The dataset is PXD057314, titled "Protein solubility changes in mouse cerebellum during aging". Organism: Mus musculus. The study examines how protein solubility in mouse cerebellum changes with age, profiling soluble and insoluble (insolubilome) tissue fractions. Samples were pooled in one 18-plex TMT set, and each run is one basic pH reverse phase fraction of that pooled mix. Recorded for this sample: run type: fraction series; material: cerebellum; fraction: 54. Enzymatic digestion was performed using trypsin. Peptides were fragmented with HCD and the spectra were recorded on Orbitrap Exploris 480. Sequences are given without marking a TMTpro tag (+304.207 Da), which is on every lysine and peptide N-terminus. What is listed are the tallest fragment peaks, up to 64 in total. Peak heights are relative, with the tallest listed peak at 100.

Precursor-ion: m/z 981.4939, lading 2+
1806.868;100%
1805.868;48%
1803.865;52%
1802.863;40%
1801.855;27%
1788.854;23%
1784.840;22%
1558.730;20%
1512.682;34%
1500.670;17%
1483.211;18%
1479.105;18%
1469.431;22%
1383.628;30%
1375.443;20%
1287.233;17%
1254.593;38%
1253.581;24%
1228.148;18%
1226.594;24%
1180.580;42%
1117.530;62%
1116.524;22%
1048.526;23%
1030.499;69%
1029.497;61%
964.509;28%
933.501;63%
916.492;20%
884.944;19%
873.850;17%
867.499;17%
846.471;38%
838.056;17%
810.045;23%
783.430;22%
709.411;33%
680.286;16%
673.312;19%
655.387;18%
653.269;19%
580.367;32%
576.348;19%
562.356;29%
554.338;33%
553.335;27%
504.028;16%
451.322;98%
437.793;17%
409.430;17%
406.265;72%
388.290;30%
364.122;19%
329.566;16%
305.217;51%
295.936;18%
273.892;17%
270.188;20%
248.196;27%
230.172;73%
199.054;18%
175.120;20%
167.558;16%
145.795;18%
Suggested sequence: TFTEMDSHEEK
Estimated probability: 90%
Formula: C72[13C]14H134N16[15N]4O29S
Calculated mass: 1960.9697 Da
Share of listed intensity explained: 34%
Backbone bonds with an ion: 9 of 10
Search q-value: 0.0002
Precursor neutral mass: 1960.973 Da
Order taken from the database: T3-E4
Peak labels: y1 at 451.322; b1 at 406.265; b6 M+1 at 1030.499; y5 at 933.501; b6 at 1029.497; tag ion at 305.217; y4 at 846.471; y3 at 709.411; y2 at 580.367; y2-18 at 562.356; b2 at 553.335; b8 at 1253.581; y6 at 1048.526; b7 at 1116.524; b4 at 783.430